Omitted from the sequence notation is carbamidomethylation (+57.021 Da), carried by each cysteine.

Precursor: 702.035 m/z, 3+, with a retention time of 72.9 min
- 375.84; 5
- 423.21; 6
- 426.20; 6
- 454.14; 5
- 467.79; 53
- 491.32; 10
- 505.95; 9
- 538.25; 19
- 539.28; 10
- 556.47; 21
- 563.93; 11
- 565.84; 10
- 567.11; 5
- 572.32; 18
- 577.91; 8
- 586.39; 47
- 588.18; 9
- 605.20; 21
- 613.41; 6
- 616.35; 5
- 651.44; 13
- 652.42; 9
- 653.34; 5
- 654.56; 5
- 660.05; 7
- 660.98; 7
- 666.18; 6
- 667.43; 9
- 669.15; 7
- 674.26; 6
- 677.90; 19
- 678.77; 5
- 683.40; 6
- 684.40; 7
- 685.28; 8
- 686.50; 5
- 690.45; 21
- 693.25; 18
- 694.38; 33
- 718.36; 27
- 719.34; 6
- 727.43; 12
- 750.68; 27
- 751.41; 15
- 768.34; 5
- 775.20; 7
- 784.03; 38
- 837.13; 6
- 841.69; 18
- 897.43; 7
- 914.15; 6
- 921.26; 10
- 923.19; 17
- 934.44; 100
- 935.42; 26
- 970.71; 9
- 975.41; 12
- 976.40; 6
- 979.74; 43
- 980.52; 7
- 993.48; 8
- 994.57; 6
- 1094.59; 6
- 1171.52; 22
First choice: RAPDQTVELTNEVIDYLK (99%)
PTMs: none
Molecular formula: C92H150N24O32
Matched intensity: 35%
Bond coverage: 11 of 17
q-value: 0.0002
Neutral mass: 2103.083 Da
Residues the ladder does not order: R1-V7
Annotation: 505.95 (b9++), 538.25 (y4), 556.47 (b10++), 613.41 (b11++), 651.44 (y5), 677.90 (b12++), 718.36 (y12++ or b13-H2O++), 727.43 (b13++), 750.68 (y6), 751.41 (b7-NH3), 768.34 (b7), 784.03 (b14++), 841.69 (b15++), 897.43 (b8), 923.19 (b16++), 970.71 (b17-H2O++), 979.74 (b17++), 993.48 (y8), 994.57 (y8 iso1), 1094.59 (y9)

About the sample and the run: Digestion enzyme: trypsin. Fragmentation by CID. Fragment m/z values are accurate only to about 0.5.